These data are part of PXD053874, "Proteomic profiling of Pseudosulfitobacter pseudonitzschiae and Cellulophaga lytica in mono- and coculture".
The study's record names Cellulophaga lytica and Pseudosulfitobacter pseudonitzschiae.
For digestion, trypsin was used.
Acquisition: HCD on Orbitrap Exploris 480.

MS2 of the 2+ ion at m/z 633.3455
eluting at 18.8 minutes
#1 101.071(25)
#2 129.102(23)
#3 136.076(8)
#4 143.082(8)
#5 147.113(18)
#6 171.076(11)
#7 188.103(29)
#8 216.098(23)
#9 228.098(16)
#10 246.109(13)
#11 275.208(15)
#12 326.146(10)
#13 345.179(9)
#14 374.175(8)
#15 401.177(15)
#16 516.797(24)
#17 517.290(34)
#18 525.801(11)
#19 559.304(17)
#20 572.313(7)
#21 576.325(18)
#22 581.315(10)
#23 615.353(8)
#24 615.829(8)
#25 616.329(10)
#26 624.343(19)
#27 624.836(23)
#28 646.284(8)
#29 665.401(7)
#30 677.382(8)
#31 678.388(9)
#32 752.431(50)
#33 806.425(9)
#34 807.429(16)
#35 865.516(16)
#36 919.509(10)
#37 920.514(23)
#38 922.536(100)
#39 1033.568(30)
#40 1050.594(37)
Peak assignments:
101.07 imm. Q
129.10 y1-H2O
136.08 imm. Y
147.11 y1
188.10 a2
216.10 b2
275.21 y2
326.15 b3-H2O
401.18 b4
516.80 y9-H2O++
517.29 y9-NH3++
525.80 y9++
576.33 y10++
624.34 precursor-H2O++
624.84 precursor-NH3++
665.40 y5
752.43 y6
865.52 y7
922.54 y8
1033.57 y9-NH3
1050.59 y9
Interpretation: NTQGISNYLKK
How sure: 99%
Backbone bonds with an ion: 8 of 10
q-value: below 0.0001
Protein match: Phosphoglucomutase/phosphomannomutase alpha/beta/alpha domain I (Celly_2561, F0RIN4)
Position in protein: 69-79
Protein's organism: Cellulophaga lytica
Precursor neutral mass: 1264.676 Da
Order taken from the database: N7-L9
Looks chimeric with: SSAVIEGTVSVSK (2+), giving b3 246.11, b4 345.18, y7 677.38, y8 806.43, y9 919.51